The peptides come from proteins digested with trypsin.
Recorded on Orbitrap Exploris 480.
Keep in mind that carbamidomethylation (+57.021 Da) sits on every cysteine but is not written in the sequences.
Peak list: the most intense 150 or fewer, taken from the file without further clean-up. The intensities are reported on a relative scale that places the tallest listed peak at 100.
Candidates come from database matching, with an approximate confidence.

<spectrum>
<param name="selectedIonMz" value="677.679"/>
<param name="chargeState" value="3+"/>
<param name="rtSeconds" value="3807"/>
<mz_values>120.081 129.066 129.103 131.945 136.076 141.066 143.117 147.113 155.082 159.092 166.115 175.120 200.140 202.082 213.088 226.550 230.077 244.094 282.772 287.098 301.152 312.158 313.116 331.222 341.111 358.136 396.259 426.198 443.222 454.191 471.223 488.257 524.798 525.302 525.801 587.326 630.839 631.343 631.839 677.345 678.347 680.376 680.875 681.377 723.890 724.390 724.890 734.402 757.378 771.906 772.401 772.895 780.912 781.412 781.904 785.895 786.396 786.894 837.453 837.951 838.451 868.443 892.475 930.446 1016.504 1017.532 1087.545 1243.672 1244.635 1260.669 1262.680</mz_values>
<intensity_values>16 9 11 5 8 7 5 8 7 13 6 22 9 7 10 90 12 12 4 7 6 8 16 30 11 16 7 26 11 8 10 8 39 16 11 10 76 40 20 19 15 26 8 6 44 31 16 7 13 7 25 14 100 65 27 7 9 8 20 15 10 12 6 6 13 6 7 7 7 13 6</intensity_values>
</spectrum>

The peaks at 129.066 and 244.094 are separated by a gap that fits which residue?
The separation is 115.028, consistent with aspartate (D) at residue mass 115.027.

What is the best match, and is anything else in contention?
AGDNINSVPDVAVVSFDRR
Estimated confidence: 0.99
Could also be: -

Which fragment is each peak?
{"780.912": "y14 2+", "630.839": "y11 2+", "781.412": "y14 2+ M+1", "723.890": "y13 2+", "631.343": "y11 2+ M+1", "524.798": "y9 2+", "724.390": "y13 2+ M+1", "331.222": "y2", "680.376": "y12 2+", "772.401": "y14-NH3 2+", "175.120": "y1", "837.453": "y15 2+", "631.839": "y11 2+ M+2", "358.136": "b4", "525.302": "y9 2+ M+1", "724.890": "y13 2+ M+2", "120.081": "imm(F)", "837.951": "y15 2+ M+1", "1260.669": "y11", "244.094": "b3", "230.077": "int(DN)", "525.801": "y9 2+ M+2", "443.222": "a5", "341.111": "b4-NH3", "471.223": "b5", "838.451": "y15 2+ M+2", "213.088": "int(PD)", "129.066": "b2", "312.158": "int(VPD)", "454.191": "b5-NH3", "680.875": "y12 2+ M+1", "771.906": "y14-H2O 2+", "202.082": "int(NS)", "287.098": "int(GDN)", "301.152": "int(NSV)", "681.377": "y12 2+ M+2", "166.115": "y2 2+"}

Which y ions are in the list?
y1, y2, y9, y11, y12, y13, y14 and y15.